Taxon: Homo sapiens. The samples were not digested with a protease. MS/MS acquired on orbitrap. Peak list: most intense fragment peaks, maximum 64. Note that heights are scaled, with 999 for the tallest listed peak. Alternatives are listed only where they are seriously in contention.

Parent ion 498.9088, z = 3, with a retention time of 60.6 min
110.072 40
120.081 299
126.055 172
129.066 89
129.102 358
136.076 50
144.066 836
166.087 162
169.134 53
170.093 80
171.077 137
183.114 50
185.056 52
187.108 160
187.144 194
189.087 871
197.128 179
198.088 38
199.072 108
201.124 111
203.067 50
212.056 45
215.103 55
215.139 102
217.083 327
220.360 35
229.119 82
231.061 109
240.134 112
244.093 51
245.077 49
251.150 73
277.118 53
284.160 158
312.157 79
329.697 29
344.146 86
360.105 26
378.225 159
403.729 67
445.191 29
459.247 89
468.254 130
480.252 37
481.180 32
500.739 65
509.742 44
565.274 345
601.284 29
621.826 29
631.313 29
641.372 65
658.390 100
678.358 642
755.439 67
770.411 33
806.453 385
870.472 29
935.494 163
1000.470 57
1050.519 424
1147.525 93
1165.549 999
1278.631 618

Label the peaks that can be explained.
1165.549: y9 | 189.087: a2 | 678.358: y5 | 1278.631: y10 | 1050.519: y8 | 806.453: y6 | 565.274: y4 | 217.083: b2 | 120.081: imm(F) | 187.144: int TI-CO | 197.128: int TI-H2O | 935.494: y7 | 166.087: y1 | 468.254: y7(2+) | 201.124: int ID-CO | 231.061: int DD | 199.072: b2-H2O | 215.139: int TI | 459.247: y7-H2O(2+) | 344.146: int IDD | 229.119: int ID | 312.157: b3-H2O | 403.729: y6(2+) | 277.118: y2-H2O | 244.093: int NE | 203.067: int DD-CO | 245.077: int DE | 631.313: y10-NH3(2+) | 445.191: b4 | 360.105: int DDE

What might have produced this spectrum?
DTIDDEKLRNEF 99%